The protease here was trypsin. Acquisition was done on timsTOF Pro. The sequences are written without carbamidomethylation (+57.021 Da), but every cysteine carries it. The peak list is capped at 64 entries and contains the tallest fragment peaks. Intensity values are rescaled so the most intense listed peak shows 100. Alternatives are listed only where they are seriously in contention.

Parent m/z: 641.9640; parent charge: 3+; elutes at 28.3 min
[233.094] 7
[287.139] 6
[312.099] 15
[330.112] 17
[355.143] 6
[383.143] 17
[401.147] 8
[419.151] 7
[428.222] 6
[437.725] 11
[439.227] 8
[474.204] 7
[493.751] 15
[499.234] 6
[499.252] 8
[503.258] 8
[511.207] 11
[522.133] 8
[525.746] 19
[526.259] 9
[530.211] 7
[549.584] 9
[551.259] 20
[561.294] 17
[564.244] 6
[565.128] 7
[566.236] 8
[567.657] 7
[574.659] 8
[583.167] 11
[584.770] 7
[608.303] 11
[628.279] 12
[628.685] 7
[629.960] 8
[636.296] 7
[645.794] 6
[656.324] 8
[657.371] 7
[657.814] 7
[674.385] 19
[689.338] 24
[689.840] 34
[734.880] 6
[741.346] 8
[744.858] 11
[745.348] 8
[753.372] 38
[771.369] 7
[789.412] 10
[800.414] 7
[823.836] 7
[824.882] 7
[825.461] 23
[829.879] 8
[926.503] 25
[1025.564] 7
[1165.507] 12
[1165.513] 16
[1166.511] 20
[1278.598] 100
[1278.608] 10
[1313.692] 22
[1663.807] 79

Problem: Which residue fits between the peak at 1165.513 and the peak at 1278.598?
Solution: Difference 113.085, in line with leucine or isoleucine (L/I) (residue mass 113.084).

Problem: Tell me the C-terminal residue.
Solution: The residue is arginine (R).

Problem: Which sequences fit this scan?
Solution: EMSAQVLDNM(+15.99)DIEKER [almost certain]

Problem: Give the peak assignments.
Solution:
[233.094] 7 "a2"
[287.139] 6 "y2-NH3"
[312.099] 15 "?"
[330.112] 17 "b3-H2O"
[355.143] 6 "?"
[383.143] 17 "?"
[401.147] 8 "b4-H2O"
[419.151] 7 "?"
[428.222] 6 "?"
[437.725] 11 "?"
[439.227] 8 "?"
[474.204] 7 "?"
[493.751] 15 "y8-CH4SO^2"
[499.234] 6 "?"
[499.252] 8 "?"
[503.258] 8 "?"
[511.207] 11 "?"
[522.133] 8 "?"
[525.746] 19 "y8^2"
[526.259] 9 "y13^3"
[530.211] 7 "?"
[549.584] 9 "?"
[551.259] 20 "?"
[561.294] 17 "y4"
[564.244] 6 "?"
[565.128] 7 "?"
[566.236] 8 "?"
[567.657] 7 "?"
[574.659] 8 "?"
[583.167] 11 "?"
[584.770] 7 "?"
[608.303] 11 "?"
[628.279] 12 "b6-H2O"
[628.685] 7 "?"
[629.960] 8 "?"
[636.296] 7 "precursor-NH3^3"
[645.794] 6 "?"
[656.324] 8 "?"
[657.371] 7 "?"
[657.814] 7 "?"
[674.385] 19 "y5"
[689.338] 24 "y11^2"
[689.840] 34 "y11^2+i"
[734.880] 6 "?"
[741.346] 8 "b7-H2O"
[744.858] 11 "y12-NH3^2"
[745.348] 8 "?"
[753.372] 38 "y12^2"
[771.369] 7 "?"
[789.412] 10 "y6"
[800.414] 7 "?"
[823.836] 7 "?"
[824.882] 7 "?"
[825.461] 23 "?"
[829.879] 8 "?"
[926.503] 25 "?"
[1025.564] 7 "?"
[1165.507] 12 "?"
[1165.513] 16 "y9"
[1166.511] 20 "y9+i"
[1278.598] 100 "y10"
[1278.608] 10 "?"
[1313.692] 22 "?"
[1663.807] 79 "y14"